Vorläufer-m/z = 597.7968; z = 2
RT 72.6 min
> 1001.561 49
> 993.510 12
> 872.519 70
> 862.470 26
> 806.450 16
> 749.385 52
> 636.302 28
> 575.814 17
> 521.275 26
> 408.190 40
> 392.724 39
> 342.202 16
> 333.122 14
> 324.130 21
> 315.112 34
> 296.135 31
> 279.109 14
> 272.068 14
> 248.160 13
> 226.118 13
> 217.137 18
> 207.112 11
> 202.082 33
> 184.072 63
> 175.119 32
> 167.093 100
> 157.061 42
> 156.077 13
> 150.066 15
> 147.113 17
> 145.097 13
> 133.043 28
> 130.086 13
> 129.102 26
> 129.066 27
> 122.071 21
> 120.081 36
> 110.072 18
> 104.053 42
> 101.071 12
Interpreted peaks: M immonium at 104.053 | y1-H2O at 129.102 | y1-NH3 at 130.086 | C(cam) immonium at 133.043 | y1 at 147.113 | b2-H2O at 184.072 | b2 at 202.082 | y2 at 248.160 | b3-H2O at 315.112 | b3 at 333.122 | internal-ILD at 342.202 | y3 at 408.190 | y4 at 521.275 | y5 at 636.302 | y6 at 749.385 | y7 at 862.470 | y8 at 993.510
Possible peptides:
1. [+57.0215]-GSMILDIC[+57.0215]TK (70%)
2. anything else (30%)
Measured neutral mass: 1193.579 Da

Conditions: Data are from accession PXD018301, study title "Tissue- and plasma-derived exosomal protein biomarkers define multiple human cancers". The study covers Homo sapiens and Mus musculus. The sample: strain: Pan02 (pancreatic cancer cell line); material: exosomes from cell culture supernatant; extract: sequential ultracentrifugation, tryptic digest. Enzyme: trypsin. The technique used to fragment the peptides was HCD.